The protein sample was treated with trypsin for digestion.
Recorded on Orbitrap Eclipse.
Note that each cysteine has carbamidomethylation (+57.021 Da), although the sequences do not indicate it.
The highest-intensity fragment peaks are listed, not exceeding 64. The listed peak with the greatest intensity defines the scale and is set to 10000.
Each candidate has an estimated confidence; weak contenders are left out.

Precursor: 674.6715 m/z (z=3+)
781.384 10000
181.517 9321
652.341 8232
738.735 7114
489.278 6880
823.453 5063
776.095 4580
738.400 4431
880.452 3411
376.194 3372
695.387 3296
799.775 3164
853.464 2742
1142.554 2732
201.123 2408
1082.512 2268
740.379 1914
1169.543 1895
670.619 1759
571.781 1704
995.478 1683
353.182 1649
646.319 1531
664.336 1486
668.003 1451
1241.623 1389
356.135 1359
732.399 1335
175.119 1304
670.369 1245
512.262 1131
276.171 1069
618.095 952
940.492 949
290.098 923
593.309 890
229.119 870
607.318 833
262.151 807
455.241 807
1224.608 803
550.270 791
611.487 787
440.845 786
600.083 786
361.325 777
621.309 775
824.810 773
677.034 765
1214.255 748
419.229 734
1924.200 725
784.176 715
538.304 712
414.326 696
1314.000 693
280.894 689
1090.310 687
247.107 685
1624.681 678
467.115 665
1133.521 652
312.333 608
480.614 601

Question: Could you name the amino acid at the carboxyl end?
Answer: R = arginine.

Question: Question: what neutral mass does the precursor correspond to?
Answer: The m/z less the proton mass (1.00728), all multiplied by 3, is 2020.993 Da.

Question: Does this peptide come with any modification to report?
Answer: No, nothing to report.

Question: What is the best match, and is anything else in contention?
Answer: FKYVMALSSDVEYLNSR, 99%

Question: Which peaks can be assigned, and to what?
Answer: 175.119 y1, 262.151 y2, 376.194 y3, 489.278 y4, 652.341 y5, 781.384 y6, 880.452 y7, 995.478 y8, 1082.512 y9, 1169.543 y10, 276.171 b2, 538.304 b4, 740.379 b6, 853.464 b7, 940.492 b8, 1142.554 b10, 571.781 b10^2, 1241.623 b11, 621.309 b11^2, 201.123 internal LS, 229.119 internal VE, 290.098 internal SSD